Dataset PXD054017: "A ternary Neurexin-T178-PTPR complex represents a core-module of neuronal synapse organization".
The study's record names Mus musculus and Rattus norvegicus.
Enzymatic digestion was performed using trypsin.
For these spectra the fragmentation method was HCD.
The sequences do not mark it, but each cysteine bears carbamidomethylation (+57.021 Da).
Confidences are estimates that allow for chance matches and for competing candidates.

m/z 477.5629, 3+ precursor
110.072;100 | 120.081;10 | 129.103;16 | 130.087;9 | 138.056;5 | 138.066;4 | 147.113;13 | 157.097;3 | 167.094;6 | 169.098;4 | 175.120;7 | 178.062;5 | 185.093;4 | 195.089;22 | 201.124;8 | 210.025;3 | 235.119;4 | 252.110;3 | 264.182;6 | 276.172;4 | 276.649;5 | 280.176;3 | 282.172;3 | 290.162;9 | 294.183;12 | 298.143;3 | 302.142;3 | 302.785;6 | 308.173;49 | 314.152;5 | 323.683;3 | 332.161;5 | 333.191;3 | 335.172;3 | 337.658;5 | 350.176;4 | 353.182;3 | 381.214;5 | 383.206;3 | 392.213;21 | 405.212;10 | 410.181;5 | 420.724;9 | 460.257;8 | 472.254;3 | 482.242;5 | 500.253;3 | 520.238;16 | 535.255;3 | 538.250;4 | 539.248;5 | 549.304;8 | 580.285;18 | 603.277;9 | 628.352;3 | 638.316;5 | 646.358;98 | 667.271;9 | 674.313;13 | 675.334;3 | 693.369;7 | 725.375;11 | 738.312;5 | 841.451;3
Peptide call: ASHNIGIAM(ox)DTER
Chance of being right: 99%
Modifications: oxidation on M9
Monoisotopic mass: 1429.6620 Da
Precursor mass error: +3.4 ppm
Intensity explained: 31%
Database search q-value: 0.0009
From protein: Dihydrolipoamide acetyltransferase component of pyruvate dehydrogenase complex (Dbt, F7EMY8)
Protein positions: 340-352
Species: Rattus norvegicus
Observed mass: 1429.667 Da
Order not shown by the fragments: A1-N4, I5-G6, T11-E12
What each peak is: imm H at 110.072 | y1 at 175.120 | y4-NH3 2+ at 252.110 | y3 at 405.212 | b4 at 410.181 | y4 at 520.238 | b6 at 580.285 | y5-CH4SO at 603.277 | y5 at 667.271 | y6-CH4SO at 674.313 | b7 at 693.369 | y6 at 738.312